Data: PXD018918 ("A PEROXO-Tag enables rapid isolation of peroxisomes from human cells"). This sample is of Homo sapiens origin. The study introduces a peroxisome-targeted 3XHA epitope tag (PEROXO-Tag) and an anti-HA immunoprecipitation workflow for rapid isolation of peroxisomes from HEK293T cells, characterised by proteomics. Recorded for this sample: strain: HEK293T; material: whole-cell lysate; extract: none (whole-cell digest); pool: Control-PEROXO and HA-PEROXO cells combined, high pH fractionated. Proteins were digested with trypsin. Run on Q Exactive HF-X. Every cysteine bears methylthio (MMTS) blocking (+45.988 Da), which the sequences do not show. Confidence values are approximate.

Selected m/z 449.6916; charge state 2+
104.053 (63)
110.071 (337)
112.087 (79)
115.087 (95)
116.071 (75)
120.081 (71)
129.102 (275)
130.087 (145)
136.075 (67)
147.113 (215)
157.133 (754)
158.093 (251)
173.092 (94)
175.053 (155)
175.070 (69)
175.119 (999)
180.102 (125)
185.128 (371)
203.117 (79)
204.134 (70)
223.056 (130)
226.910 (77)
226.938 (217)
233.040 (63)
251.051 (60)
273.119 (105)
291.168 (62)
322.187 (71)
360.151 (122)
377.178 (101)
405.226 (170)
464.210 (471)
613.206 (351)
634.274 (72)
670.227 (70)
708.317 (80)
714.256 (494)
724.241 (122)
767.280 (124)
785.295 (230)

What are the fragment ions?
175.119: y1
377.178: y3
464.210: y4
613.206: y5
714.256: y6
785.295: y7
185.128: b2
158.093: y1-NH3
273.119: y2-NH3
360.151: y3-NH3
767.280: y7-H2O
157.133: a2
173.092: int. AT
175.070: int. SS
223.056: int. TC-CO
233.040: int. TC-H2O
251.051: int. TC
112.087: Imm-R-NH3

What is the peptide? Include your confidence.
LATCSSDR
Estimated confidence: 99%
Alternatives: -

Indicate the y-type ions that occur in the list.
y1, y3, y4, y5, y6 and y7.